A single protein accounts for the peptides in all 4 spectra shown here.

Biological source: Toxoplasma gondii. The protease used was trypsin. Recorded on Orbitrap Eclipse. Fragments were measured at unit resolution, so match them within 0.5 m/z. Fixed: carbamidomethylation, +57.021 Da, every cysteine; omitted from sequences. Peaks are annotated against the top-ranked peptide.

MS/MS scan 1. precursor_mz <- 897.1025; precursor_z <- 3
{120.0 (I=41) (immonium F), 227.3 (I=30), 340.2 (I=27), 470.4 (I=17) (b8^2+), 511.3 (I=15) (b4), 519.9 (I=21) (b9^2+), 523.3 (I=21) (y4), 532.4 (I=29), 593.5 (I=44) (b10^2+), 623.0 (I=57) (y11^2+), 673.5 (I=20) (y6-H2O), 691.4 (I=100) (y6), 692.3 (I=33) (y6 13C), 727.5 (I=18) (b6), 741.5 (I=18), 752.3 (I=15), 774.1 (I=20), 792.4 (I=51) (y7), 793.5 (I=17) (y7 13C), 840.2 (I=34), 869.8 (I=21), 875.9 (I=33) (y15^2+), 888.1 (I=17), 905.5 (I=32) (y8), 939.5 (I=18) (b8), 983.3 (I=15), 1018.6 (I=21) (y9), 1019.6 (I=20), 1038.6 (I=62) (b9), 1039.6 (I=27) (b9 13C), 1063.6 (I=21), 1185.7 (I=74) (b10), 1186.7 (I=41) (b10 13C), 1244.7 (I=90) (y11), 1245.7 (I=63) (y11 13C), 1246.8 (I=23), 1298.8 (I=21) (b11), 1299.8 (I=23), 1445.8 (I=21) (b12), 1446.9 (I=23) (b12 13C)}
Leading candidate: LM[Oxidation]IHESPDVFIM[Oxidation]PELLTPATCDK (99%)

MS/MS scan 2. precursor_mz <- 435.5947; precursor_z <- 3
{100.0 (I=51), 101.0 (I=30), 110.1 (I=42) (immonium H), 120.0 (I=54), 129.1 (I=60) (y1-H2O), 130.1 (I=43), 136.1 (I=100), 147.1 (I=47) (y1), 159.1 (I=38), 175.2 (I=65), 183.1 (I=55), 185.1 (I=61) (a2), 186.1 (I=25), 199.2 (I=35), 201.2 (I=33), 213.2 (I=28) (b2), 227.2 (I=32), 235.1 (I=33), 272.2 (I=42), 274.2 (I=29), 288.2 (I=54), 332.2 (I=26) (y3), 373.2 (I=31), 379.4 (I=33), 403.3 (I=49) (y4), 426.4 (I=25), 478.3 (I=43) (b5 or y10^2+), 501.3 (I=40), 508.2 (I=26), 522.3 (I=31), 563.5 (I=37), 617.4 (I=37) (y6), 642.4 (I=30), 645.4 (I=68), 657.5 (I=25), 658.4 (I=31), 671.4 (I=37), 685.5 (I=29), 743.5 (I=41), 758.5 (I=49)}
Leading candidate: VLHAGLPTLAGQK (99%)

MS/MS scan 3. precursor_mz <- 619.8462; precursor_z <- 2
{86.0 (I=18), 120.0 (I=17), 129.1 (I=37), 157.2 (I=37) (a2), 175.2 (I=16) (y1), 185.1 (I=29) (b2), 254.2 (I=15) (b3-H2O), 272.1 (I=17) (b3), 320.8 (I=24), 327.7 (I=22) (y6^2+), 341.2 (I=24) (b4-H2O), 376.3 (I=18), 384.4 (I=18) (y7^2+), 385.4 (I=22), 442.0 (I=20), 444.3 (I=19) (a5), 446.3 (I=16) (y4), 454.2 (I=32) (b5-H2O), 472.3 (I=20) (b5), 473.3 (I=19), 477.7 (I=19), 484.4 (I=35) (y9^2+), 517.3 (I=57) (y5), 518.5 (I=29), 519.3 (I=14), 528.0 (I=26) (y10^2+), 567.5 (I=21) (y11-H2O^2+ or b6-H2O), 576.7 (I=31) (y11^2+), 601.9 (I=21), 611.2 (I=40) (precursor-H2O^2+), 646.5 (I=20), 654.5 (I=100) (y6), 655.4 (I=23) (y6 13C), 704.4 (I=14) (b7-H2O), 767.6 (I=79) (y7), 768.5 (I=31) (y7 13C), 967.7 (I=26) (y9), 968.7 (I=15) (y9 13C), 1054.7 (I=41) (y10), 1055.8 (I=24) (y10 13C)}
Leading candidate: SPSSLIHAASLR (99%)

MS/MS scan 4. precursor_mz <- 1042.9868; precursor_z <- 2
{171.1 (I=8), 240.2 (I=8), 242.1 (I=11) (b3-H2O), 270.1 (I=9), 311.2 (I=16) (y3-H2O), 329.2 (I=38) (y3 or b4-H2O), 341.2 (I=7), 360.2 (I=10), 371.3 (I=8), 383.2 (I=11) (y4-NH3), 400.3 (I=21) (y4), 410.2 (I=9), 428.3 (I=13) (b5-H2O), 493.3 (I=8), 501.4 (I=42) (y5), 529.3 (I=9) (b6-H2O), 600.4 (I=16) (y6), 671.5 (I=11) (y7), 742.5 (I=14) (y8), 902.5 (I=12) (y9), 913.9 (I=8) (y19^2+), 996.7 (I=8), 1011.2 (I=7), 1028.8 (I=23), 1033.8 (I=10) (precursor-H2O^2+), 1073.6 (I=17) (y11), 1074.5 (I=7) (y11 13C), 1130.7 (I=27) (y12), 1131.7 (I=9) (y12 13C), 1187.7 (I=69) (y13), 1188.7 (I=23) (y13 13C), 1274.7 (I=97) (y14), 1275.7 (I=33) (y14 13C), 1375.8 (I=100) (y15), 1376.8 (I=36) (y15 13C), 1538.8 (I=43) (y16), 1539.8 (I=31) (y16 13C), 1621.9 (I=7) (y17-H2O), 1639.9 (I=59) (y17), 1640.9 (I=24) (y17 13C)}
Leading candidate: ASTSVTYTSGGGNCAAVTAGPR (99%)

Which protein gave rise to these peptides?
Oxidoreductase, 2OG-Fe(II) oxygenase family protein (TGME49_290920, S8G8I7).

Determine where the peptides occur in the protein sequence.
SPSSLIHAASLR (319-330), LMIHESPDVFIMPELLTPATCDK (477-499), VLHAGLPTLAGQK (638-650), ASTSVTYTSGGGNCAAVTAGPR (771-792).

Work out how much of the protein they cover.
Of the 967 residues in the protein, the peptides cover 70, or 7%.